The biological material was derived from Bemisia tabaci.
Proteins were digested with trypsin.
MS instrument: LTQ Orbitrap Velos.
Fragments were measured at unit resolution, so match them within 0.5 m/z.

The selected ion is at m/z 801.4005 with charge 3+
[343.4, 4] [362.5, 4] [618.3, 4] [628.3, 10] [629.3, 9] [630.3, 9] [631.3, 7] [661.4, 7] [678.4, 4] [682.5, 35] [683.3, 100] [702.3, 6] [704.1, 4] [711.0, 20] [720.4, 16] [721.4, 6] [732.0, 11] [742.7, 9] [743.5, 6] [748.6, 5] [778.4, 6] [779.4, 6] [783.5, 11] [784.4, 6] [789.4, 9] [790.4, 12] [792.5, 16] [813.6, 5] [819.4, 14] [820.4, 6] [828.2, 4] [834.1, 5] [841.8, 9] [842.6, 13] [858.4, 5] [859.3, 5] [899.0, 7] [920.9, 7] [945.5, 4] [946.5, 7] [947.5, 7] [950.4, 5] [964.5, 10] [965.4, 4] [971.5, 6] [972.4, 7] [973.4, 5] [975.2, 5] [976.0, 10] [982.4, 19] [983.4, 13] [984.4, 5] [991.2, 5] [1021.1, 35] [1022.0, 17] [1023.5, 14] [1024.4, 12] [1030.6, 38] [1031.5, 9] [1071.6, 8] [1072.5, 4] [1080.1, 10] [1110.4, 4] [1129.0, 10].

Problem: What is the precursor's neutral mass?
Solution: Result 2401.180 Da; calc: (m/z − 1.00728) × 3.

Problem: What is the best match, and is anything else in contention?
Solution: NEVPPHVFAVSDGAYVNMLTNK
Reliability: 99%

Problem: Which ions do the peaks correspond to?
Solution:
711.0 b(14)^2+
720.4 y(6)
721.4 y(6) M+1
783.5 b(15)-H2O^2+
792.5 b(15)^2+
819.4 y(7)
820.4 y(7) M+1
841.8 b(16)^2+
899.0 b(17)^2+
964.5 b(18)^2+ or y(8)-H2O
982.4 y(8)
983.4 y(8) M+1
1021.1 b(19)^2+
1030.6 y(19)^2+
1071.6 b(20)^2+
1080.1 y(20)^2+
1110.4 y(10)
1129.0 b(21)^2+